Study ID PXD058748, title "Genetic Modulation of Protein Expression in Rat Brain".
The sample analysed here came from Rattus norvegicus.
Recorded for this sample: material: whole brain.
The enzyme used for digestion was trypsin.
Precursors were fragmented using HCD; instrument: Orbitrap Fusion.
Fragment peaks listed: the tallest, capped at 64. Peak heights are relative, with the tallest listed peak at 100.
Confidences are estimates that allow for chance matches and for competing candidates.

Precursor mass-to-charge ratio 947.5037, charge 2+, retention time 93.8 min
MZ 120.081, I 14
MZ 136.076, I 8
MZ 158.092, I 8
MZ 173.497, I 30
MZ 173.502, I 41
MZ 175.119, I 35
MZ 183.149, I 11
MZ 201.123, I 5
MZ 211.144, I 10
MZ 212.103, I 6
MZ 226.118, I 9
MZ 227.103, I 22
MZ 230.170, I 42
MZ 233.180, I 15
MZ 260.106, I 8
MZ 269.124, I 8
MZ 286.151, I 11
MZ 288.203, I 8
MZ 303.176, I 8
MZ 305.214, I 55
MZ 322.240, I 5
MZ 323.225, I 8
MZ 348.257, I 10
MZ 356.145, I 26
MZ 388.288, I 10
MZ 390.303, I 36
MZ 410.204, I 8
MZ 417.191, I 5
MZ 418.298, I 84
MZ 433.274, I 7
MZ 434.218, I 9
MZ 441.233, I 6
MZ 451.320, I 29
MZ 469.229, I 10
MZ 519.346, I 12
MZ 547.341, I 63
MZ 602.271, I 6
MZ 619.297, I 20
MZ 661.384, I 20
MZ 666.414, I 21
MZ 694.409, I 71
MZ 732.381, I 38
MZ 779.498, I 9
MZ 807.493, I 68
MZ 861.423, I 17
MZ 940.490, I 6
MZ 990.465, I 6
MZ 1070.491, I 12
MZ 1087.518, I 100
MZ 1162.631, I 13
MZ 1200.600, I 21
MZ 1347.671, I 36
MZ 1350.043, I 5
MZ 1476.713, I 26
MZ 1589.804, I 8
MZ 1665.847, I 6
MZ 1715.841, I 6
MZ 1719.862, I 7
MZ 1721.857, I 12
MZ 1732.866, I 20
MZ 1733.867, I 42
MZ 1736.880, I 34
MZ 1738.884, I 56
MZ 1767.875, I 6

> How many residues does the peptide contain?
Length: 13 residues.

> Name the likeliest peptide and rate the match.
[+304.2071]-LEFLPEEIGQMQR [confident]

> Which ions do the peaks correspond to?
175.119 [y1], 303.176 [y2], 434.218 [y3], 619.297 [y5], 732.381 [y6], 861.423 [y7], 990.465 [y8], 1087.518 [y9], 1200.600 [y10], 1347.671 [y11], 1476.713 [y12], 418.298 [b1], 547.341 [b2], 694.409 [b3], 807.493 [b4], 1162.631 [b7], 158.092 [y1-NH3], 286.151 [y2-NH3], 417.191 [y3-NH3], 602.271 [y5-NH3], 1070.491 [y9-NH3], 390.303 [a1], 519.346 [a2], 666.414 [a3], 779.498 [a4], 183.149 [internal LP-CO], 211.144 [internal LP], 227.103 [internal PE], 260.106 [internal QM], 356.145 [internal PEE], 469.229 [internal LPEE], 120.081 [immonium F], 305.214 [intact tag]

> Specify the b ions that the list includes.
b1, b2, b3, b4 and b7.

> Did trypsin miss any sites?
No.

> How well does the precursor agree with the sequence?
That is an error of -3.3 ppm, since the calculated m/z is 947.5068.

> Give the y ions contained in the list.
y1, y2, y3, y5, y6, y7, y8, y9, y10, y11 and y12.